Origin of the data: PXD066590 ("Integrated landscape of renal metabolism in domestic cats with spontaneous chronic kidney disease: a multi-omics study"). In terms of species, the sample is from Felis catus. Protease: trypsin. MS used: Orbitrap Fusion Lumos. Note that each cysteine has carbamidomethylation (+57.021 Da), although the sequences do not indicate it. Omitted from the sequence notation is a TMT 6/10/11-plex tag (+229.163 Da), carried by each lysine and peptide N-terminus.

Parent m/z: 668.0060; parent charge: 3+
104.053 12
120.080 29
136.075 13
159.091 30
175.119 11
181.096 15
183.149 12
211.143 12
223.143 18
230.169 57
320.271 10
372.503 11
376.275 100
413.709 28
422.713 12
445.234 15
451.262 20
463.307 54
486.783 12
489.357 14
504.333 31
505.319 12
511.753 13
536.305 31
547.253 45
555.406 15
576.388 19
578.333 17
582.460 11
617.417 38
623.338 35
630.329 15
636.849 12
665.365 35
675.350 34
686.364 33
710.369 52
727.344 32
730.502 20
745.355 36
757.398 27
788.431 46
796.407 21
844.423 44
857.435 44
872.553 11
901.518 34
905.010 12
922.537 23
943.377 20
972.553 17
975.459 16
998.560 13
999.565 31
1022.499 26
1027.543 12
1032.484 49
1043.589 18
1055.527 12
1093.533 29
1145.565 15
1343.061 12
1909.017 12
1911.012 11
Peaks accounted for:
y1 +K 376.275
y2 +C 536.305
y3 +S 623.338
y4 +S 710.369
y5 +F 857.435
y7 +GI 1027.543
b3 +DSD 547.253
b5 +PT 745.355
b6 +V 844.423
b7 +M 975.459
b8 +G 1032.484
b9 +I 1145.565
b5-H2O 727.344
Imm-M 104.053
Imm-F 120.080
cleaved tag 230.169
Ranked matches: {"DSDPTVMGIFSSCK": 0.99}
Chemical formula: C80[13C]8H142N18[15N]2O28S2; Theoretical neutral mass: 2000.9953 Da; Protein match: Adhesion G protein-coupled receptor E5 (ADGRE1, A0ABI8AS67); Location: 508-521; Organism: Felis catus; Observed mass: 2000.996 Da; Order taken from the database: D1-D3, P4-T5